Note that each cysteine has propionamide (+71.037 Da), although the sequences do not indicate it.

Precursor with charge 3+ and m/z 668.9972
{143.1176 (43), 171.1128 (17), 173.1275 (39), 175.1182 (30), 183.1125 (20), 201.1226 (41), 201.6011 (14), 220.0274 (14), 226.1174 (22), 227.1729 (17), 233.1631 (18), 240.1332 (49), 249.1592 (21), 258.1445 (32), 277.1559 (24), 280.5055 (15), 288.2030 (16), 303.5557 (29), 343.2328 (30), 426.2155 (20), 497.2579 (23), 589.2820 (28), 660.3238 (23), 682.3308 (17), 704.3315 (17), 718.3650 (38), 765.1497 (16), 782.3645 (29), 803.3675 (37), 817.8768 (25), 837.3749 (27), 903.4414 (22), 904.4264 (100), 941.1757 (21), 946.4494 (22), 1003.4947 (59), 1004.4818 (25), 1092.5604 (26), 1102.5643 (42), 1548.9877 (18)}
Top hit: LSGIAAENM[+15.9949]VVTDVYNHR (99%)
Chemical formula: C85H137N25O29S
Calculated monoisotopic mass: 2003.9735 Da
Bond coverage: 13 of 17
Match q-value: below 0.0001
From protein: Ubiquitin carboxyl-terminal hydrolase 4 (USP4, A6QR55)
Protein positions: 525-542
Residues the ladder does not order: A6-E7, N8-M9, D13-V14, N16-H17
Explained peaks: 143.1176: internal-GI-CO; 171.1128: internal-GI; 173.1275: a2; 175.1182: y1; 183.1125: b2-H2O; 201.1226: b2; 240.1332: b3-H2O; 258.1445: b3; 426.2155: y3; 589.2820: y4; 682.3308: y11^2; 782.3645: y13^2; 803.3675: y6; 817.8768: y14^2; 904.4264: y7; 946.4494: y17^2; 1003.4947: y8; 1102.5643: y9

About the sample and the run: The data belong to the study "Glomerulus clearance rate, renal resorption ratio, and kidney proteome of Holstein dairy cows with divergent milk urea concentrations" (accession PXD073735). This sample is of Bos taurus origin. The sample: strain: German Holstein; material: kidney cortex and medulla; medium: total mixed ration, 15% crude protein. Protein cleavage by trypsin. Acquisition was done on Q Exactive HF.